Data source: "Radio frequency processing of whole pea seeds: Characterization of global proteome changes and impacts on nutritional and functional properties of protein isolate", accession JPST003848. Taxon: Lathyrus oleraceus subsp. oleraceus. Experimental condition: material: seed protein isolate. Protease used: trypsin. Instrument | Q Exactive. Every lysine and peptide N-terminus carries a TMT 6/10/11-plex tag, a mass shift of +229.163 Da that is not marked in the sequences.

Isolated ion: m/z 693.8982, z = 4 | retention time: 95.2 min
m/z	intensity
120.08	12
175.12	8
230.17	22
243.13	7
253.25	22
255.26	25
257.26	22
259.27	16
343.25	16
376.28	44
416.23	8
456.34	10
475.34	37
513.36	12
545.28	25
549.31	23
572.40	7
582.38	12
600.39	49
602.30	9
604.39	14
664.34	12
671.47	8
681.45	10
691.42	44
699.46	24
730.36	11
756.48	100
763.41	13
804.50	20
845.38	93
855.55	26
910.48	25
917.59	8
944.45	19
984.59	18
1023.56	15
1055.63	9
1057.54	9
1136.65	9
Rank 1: ILGSVGVEAEDSNIELLLSEVK
Match confidence: 99%
Modified residues: only the fixed ones | Explained intensity: 57% | Source protein: Uncharacterized protein (KIW84_057178, A0A9D5AMG1) | Location: 26-47 | Taxon: Pisum sativum | Residues whose order the peaks leave open: E10-L16
Labelled peaks:
120.08	12	?
175.12	8	?
230.17	22	intact tag
243.13	7	internal-IE
253.25	22	?
255.26	25	?
257.26	22	?
259.27	16	?
343.25	16	b1
376.28	44	y1
416.23	8	?
456.34	10	b2
475.34	37	y2
513.36	12	b3
545.28	25	?
549.31	23	?
572.40	7	a4
582.38	12	b4-H2O
600.39	49	b4
602.30	9	?
604.39	14	y3
664.34	12	?
671.47	8	a5
681.45	10	b5-H2O
691.42	44	y4
699.46	24	b5
730.36	11	?
756.48	100	b6
763.41	13	?
804.50	20	y5
845.38	93	?
855.55	26	b7
910.48	25	?
917.59	8	y6
944.45	19	?
984.59	18	b8
1023.56	15	?
1055.63	9	b9
1057.54	9	?
1136.65	9	?
Looks chimeric with: DAEGQDVLLFVDNIFR, 3+, precursor 694.04. Ions: y1 175.12, b2 416.23, b3 545.28, y4 549.31, b4 602.30, y5 664.34, b5 730.36, y6 763.41, b6 845.38, y7 910.48, b7 944.45, y8 1023.56, b8 1057.54, y9 1136.65